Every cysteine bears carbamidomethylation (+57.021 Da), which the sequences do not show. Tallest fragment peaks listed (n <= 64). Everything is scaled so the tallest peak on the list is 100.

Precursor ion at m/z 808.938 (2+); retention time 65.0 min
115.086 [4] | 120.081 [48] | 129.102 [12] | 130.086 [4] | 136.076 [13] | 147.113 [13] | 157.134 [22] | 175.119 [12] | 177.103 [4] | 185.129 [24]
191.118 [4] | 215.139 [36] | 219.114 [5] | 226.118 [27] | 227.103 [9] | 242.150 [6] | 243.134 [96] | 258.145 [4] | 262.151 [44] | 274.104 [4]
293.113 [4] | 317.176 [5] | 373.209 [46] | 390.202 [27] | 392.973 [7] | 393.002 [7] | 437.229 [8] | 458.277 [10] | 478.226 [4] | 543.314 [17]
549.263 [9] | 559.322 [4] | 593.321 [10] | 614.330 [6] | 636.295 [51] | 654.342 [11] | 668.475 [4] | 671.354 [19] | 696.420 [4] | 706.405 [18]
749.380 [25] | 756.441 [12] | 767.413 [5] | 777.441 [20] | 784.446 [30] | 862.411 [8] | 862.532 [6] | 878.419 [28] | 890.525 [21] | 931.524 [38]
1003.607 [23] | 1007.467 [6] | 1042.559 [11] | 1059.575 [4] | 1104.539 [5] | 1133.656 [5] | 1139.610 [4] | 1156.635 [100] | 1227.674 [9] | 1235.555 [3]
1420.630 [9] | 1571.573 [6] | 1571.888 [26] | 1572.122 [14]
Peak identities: [(147.113, "y1 +K"), (373.209, "y3 +PE"), (543.314, "y5 +GL"), (784.446, "y7 +IQ"), (931.524, "y8 +F"), (1059.575, "y9 +Q"), (1156.635, "y10 +P"), (1227.674, "y11 +A"), (243.134, "b2 +LE"), (390.202, "b3 +F"), (129.102, "y1-H2O"), (130.086, "y1-NH3"), (258.145, "y2-H2O"), (654.342, "y6-NH3"), (1042.559, "y9-NH3"), (1139.610, "y10-NH3"), (215.139, "a2"), (191.118, "internal FA-CO"), (219.114, "internal FA"), (226.118, "internal PQ"), (227.103, "internal PE"), (242.150, "internal IQ"), (614.330, "internal PQFIQ"), (671.354, "internal PQFIQG"), (120.081, "imm(F)")]
Top hit: LEFAPQFIQGLPEK
Assignment confidence: 0.99
Formula: C77H117N17O21 | Calculated monoisotopic mass: 1615.8610 Da | Intensity explained: 54% | Cleavages seen: 9 of 13 | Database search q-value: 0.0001
Likely also present: ALLGVWHILPSNNEEISATDSR (3+), giving y1 175.119, b2 185.129, y2 262.151, y4 478.226, y5 549.263, y6 636.295, y7 749.380, b7 777.441, y8 878.419, b8 890.525, b9 1003.607, y9 1007.467, y11 1235.555

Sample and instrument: The biological material was derived from Schistosoma mansoni. Sample details: material: esophageal fragment; time: adult, 45 days after mouse infection. Protein digestion was performed with trypsin.